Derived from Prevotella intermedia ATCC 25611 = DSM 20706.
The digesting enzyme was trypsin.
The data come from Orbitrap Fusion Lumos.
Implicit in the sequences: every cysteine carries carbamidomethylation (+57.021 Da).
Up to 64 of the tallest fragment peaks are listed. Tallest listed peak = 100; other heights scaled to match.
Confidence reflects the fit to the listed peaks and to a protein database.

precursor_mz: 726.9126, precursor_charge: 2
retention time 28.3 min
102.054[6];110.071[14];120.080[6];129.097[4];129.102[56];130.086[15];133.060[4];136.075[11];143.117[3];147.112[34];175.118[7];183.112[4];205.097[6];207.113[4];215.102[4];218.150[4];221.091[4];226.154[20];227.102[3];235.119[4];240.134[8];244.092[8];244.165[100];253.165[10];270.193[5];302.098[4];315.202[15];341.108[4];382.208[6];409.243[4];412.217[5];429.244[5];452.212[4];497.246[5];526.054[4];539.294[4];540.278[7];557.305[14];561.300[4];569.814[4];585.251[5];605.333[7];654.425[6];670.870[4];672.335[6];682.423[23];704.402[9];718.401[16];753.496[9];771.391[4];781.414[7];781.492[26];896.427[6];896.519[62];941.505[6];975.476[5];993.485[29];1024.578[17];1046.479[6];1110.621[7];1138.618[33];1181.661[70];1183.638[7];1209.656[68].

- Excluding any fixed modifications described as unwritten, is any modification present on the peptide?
  No modification to report.

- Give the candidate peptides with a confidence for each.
  IREIGIVDQNAPK [very strong, 99%]

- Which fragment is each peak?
  immonium E at 102.054; y1-H2O at 129.102; y1-NH3 at 130.086; y1 at 147.112; int(VD) at 215.102; y2-H2O at 226.154; int(DQ) at 244.092; y2 at 244.165; b2-NH3 at 253.165; b2 at 270.193; y3 at 315.202; b3-NH3 at 382.208; y4-NH3 at 412.217; y4 at 429.244; y5-NH3 at 540.278; y5 at 557.305; b10-NH3++ at 561.300; b10++ at 569.814; b11++ at 605.333; a6 at 654.425; y6 at 672.335; b6 at 682.423; precursor-NH3++ at 718.401; a7 at 753.496; y7 at 771.391; b7 at 781.492; b8 at 896.519; y9 at 941.505; b9 at 1024.578; a10 at 1110.621; b10 at 1138.618; a11 at 1181.661; y11 at 1183.638; b11 at 1209.656

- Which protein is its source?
  UDP-3-O-acyl-N-acetylglucosamine deacetylase (lpxC, A0A2A6EID3), residues 116 to 128 (other genes whose proteins hold it: 1).

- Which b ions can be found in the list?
  b2, b6, b7, b8, b9, b10 and b11.

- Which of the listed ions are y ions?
  y1, y2, y3, y4, y5, y6, y7, y9 and y11.

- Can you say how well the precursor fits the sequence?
  The computed m/z is 726.9121; the error is therefore +0.7 ppm.